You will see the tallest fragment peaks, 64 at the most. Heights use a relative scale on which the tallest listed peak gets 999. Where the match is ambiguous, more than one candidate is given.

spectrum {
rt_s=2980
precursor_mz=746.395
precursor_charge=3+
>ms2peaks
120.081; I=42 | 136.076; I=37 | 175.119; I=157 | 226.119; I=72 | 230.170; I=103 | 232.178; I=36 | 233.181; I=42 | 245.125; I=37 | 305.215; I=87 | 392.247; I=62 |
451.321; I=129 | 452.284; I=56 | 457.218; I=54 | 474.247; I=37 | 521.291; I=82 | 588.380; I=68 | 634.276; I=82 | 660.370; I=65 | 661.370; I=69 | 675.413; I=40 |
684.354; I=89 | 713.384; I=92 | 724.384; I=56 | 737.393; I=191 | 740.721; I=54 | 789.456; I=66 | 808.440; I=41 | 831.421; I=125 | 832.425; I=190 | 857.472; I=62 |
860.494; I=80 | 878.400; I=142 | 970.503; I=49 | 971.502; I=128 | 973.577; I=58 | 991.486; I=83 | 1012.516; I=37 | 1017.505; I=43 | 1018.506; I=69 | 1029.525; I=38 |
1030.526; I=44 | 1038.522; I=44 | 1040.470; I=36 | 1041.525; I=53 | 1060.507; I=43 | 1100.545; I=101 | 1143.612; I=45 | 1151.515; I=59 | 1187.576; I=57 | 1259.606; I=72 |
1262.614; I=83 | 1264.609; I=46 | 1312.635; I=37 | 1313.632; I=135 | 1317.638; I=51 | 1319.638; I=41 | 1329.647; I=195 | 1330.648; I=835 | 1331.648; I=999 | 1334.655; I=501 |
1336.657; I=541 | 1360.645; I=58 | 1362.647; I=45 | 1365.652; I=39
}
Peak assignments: 305.215 (whole tag), 451.321 (y(1)+), 588.380 (y(2)+), 675.413 (y(3)+), 740.721 (p-NH3+++), 789.456 (y(4)+), 860.494 (y(5)+), 878.400 (b(6)+), 973.577 (y(6)+), 991.486 (b(7)+), 1151.515 (b(8)+), 1264.609 (b(9)+)
Match: [+304.2071]-PGGC[+57.0215]SDIC[+57.0215]LLANSHK[+304.2071], probability 0.90
Elemental formula: C82[13C]14H159N23[15N]4O29S2 | Calculated mass: 2236.1590 Da | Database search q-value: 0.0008

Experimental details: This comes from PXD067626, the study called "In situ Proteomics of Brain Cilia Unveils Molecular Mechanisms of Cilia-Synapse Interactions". Organism(s): Mus musculus. Streptavidin bead enrichment of biotinylated proteins, on-bead trypsin digestion, TMTpro labelling, pooling, high-pH reversed-phase fractionation (6 or 12 fractions); nanoLC on Accucore C18 with FAIMS on Orbitrap Exploris 480 or Ascend, HCD MS2. Recorded for this sample: extract: streptavidin-enriched biotinylated proteins; fraction: fraction 7. Cleaved with trypsin. MS2 fragmentation method: HCD.